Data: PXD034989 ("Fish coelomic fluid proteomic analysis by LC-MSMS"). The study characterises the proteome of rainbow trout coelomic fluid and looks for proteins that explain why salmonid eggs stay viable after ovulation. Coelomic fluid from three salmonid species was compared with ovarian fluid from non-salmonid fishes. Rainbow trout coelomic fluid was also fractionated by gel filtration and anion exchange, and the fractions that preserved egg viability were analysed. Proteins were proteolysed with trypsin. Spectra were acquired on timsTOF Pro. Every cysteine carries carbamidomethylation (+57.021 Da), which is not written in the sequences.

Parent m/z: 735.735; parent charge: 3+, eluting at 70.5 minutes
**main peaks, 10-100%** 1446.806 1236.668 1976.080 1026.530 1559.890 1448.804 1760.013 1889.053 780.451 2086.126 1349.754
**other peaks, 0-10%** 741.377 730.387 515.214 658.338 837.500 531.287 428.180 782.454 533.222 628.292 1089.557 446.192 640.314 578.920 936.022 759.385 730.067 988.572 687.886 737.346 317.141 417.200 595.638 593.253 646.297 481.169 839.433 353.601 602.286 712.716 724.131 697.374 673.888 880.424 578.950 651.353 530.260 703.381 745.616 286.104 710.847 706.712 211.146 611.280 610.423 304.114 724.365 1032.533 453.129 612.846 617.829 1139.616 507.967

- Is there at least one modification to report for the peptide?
  No, none to report.

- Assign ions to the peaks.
  y10 1026.530 | y11 +L 1139.616 | y12 +P 1236.668 | y13 +L 1349.754 | y14 +P 1446.806 | y15 +L 1559.890 | y15++ 780.451 | y17 +SL 1760.013 | y18 +E 1889.053 | y19 +S 1976.080 | b3 +TQS 317.141 | b4 +E 446.192 | b5 +S 533.222 | b6 +L 646.297 | b7 +L 759.385 | y18-H2O++ 936.022 | y20-H2O 2086.126 | b4-H2O 428.180 | b5-H2O 515.214 | b6-H2O 628.292 | b7-H2O 741.377 | prec-NH3+++ 730.067 | int LP 211.146 | int SES-H2O 286.104 | int SES 304.114 | int SESL 417.200

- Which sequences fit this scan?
  TQSESLLPLPLPNRPGSVGDK (0.99)

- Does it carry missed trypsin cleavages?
  It has none.

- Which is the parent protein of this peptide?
  Fibronectin (fn1b, A0A8D0D7V2, Sander lucioperca), residues 2073 to 2093.

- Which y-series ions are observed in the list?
  y10, y11, y12, y13, y14, y15, y17, y18 and y19.

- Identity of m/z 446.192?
  The ion b4 gives the peak at m/z 446.192; it corresponds to the first 4 residues (TQSE), charge 1+.